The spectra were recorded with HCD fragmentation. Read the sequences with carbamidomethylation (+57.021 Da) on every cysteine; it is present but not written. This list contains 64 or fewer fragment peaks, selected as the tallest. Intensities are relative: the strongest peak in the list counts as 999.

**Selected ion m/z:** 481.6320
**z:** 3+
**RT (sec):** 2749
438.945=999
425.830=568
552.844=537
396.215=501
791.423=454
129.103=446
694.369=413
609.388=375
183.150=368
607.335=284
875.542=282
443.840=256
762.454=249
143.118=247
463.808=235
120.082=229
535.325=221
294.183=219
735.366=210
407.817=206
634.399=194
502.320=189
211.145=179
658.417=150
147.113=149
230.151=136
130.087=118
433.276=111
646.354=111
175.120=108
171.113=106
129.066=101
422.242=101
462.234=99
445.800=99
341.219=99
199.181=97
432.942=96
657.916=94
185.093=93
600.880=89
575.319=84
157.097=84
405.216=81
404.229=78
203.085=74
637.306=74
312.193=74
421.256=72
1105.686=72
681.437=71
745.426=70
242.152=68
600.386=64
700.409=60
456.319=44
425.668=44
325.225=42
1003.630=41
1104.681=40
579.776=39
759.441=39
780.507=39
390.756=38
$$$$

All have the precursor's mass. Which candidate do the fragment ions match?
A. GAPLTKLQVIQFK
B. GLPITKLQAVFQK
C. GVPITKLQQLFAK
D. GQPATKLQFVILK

GAPLTKLQVIQFK, choice A.

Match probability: 99%
Peak assignments:
* 120.082 = imm(F)
* 129.066 = b2
* 129.103 = y1-H2O
* 130.087 = y1-NH3
* 147.113 = y1
* 294.183 = y2
* 312.193 = internal PLT
* 341.219 = b7++
* 404.229 = y3-H2O
* 405.216 = y3-NH3
* 422.242 = y3
* 438.945 = y11+++
* 456.319 = internal LTKL
* 502.320 = y8++
* 535.325 = y4
* 552.844 = y9++
* 600.386 = y10-H2O++
* 600.880 = y10-NH3++
* 609.388 = y10++
* 634.399 = y5
* 657.916 = y11++
* 658.417 = y11++ iso1
* 681.437 = b7
* 745.426 = y6-NH3
* 762.454 = y6
* 875.542 = y7
* 1003.630 = y8
* 1104.681 = y9